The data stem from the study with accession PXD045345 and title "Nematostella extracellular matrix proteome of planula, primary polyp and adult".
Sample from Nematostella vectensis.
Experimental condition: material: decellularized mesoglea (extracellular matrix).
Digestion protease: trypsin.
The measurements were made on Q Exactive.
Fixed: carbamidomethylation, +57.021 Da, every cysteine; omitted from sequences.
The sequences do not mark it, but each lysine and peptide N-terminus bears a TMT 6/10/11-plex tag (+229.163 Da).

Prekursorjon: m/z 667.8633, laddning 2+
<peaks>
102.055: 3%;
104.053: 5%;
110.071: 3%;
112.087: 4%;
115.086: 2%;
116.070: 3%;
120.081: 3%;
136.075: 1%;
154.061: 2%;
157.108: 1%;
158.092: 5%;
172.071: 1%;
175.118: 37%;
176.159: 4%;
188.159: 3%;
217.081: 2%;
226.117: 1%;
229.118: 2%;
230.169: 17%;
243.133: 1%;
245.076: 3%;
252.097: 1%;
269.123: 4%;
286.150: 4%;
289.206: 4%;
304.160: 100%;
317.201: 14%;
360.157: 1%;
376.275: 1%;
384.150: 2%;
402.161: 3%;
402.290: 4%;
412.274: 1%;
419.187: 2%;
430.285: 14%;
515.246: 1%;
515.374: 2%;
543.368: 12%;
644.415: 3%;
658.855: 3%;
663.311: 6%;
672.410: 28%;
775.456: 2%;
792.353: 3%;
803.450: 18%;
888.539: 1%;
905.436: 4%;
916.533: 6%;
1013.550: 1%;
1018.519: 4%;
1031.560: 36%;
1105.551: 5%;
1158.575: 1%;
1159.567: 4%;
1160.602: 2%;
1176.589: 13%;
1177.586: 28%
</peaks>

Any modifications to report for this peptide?
Modifications to report: none.

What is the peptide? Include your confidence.
SLLEMLDER
Assignment confidence: confident, 99%
Runners-up: none close

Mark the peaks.
102.06 immonium E | 104.05 immonium M | 112.09 immonium R-NH3 | 157.11 y1-H2O | 158.09 y1-NH3 | 175.12 y1 | 217.08 DE-CO internal | 229.12 LD internal | 230.17 whole tag | 243.13 LE internal | 245.08 DE internal | 286.15 y2-H2O | 289.21 a1 | 304.16 y2 | 317.20 b1 | 360.16 MLD internal | 402.16 y3-NH3 | 402.29 a2 | 412.27 b2-H2O | 419.19 y3 | 430.29 b2 | 515.25 y4-NH3 | 515.37 a3 | 543.37 b3 | 644.42 a4 | 658.86 precursor-H2O²⁺ | 663.31 y5 | 672.41 b4 | 775.46 a5 | 792.35 y6 | 803.45 b5 | 888.54 a6 | 905.44 y7 | 916.53 b6 | 1013.55 b7-H2O | 1018.52 y8 | 1031.56 b7 | 1160.60 b8

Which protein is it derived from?
Uncharacterized protein (NEMVEDRAFT_v1g50857, A7SRZ4), residues 224 to 232.

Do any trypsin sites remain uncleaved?
None were missed.

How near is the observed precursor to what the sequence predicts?
Against the calculated m/z of 667.8630, the error is +0.5 ppm.

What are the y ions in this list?
y1, y2, y3, y5, y6, y7 and y8.